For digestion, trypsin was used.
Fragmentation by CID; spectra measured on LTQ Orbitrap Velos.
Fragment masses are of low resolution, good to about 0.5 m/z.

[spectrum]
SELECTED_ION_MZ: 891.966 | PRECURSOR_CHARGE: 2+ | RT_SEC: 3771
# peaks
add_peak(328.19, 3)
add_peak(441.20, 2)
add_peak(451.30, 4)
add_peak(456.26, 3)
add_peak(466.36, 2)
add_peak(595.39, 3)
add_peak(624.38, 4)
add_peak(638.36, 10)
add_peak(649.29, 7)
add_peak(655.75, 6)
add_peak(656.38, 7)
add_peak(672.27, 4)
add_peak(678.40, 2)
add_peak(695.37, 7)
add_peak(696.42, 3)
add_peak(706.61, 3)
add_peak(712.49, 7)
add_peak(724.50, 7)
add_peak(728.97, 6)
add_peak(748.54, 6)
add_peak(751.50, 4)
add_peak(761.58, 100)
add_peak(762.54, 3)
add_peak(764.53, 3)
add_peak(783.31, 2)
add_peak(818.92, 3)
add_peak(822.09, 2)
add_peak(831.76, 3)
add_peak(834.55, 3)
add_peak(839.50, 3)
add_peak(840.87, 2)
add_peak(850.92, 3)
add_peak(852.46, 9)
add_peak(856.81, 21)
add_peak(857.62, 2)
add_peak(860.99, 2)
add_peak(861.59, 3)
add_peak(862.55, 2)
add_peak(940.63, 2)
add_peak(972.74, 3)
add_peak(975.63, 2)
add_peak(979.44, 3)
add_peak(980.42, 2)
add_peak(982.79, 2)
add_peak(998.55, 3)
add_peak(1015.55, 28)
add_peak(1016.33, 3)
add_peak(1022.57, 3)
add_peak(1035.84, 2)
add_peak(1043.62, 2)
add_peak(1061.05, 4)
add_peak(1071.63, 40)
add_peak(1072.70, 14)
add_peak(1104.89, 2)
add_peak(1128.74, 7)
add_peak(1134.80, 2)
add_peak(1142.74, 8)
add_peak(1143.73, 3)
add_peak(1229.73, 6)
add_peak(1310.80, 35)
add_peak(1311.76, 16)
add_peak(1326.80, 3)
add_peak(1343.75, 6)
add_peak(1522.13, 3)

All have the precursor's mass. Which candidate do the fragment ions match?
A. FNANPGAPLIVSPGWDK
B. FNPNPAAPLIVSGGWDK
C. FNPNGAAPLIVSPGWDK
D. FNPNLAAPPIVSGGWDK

B, peptide FNPNPAAPLIVSGGWDK. The number of matched b and y ions is 5 for A, 13 for B, 8 for C and 11 for D.

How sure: 0.99
Matched peaks: 649.29 y6, 748.54 y7, 861.59 y8, 1071.63 y10, 1142.74 y11, 1310.80 y13, 761.58 y15++, 712.49 b7, 1134.80 b11, 456.26 b4-NH3, 624.38 b6-NH3, 695.37 b7-NH3, 696.42 b7-NH3 13C, 1072.70 y10 13C, 1143.73 y11 13C, 1311.76 y13 13C